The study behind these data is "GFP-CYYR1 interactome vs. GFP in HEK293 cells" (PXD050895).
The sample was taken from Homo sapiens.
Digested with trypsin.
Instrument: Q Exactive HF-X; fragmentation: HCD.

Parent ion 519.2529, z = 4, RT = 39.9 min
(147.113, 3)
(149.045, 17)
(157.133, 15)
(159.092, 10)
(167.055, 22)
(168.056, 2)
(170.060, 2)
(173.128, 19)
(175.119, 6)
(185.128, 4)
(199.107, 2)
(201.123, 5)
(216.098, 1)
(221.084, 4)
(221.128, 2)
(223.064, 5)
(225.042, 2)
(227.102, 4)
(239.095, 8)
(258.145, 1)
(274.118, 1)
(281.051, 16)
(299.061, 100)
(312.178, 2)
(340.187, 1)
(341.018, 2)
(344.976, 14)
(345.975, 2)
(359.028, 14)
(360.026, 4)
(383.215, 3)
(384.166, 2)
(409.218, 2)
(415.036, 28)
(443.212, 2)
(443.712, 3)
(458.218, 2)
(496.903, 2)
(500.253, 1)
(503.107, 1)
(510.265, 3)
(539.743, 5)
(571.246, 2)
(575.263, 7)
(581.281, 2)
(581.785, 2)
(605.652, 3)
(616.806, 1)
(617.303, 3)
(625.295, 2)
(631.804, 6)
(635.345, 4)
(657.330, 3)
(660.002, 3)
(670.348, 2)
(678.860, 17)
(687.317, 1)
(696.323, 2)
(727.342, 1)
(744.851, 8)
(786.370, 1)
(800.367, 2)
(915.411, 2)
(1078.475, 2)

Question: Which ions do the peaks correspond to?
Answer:
* 175.119 = y1 +R
* 312.178 = y2 +H
* 383.215 = y3 +A
* 657.330 = y5 +HH
* 786.370 = y6 +E
* 915.411 = y7 +E
* 1078.475 = y8 +Y
* 539.743 = y8++
* 575.263 = y9++ +A
* 631.804 = y10++ +L
* 696.323 = y11++ +E
* 744.851 = y12++ +P
* 496.903 = y12+++
* 185.128 = b2 +AI
* 687.317 = y11-H2O++
* 800.367 = y13-NH3++
* 157.133 = a2
* 159.092 = imm W

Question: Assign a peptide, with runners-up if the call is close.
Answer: AIWSQPELAYEEHHAHR (0.99)